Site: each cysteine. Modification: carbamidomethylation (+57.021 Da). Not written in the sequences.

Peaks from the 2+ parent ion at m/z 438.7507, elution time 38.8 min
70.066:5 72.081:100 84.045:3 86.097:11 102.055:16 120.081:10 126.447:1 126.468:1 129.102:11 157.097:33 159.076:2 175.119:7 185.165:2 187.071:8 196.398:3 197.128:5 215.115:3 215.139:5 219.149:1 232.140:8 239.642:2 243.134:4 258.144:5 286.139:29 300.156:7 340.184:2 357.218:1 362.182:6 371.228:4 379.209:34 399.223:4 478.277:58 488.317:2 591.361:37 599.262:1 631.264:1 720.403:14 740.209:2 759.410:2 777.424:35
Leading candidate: VGEIVFGR (confident, 99%)
Elemental formula: C40H65N11O11
Calculated mass: 875.4865 Da
Error: +0.4 ppm
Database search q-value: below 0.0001
From protein: Enoyl reductase (ER) domain-containing protein (SMACR_05628, A0A8S8ZIR0)
Residues: 99-106
Organism: Sordaria macrospora
Measured neutral mass: 875.487 Da
Order not fixed by the main ion series: none
Peak identities:
72.081: immonium V
84.045: immonium E-H2O
86.097: immonium L/I
102.055: immonium E
120.081: immonium F
129.102: a2
157.097: b2
159.076: GE-CO internal
175.119: y1
187.071: GE internal
215.115: y2-NH3
215.139: EI-CO internal
232.140: y2
239.642: y4++
243.134: EI internal
258.144: a3
286.139: b3
300.156: GEI internal
362.182: y3-NH3
371.228: a4
379.209: y3
399.223: b4
478.277: y4
591.361: y5
720.403: y6
759.410: y7-H2O
777.424: y7

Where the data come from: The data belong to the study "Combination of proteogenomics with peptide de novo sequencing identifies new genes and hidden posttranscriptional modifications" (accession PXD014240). The biological source of the sample is Sordaria macrospora. Recorded for this sample: strain: R19027 (wild type); genotype: wild type; genome: PRJNA391581; material: mycelium; time: 7 days; medium: BMM liquid medium; method: trypsin digestion, pH 8. Proteolysis: trypsin.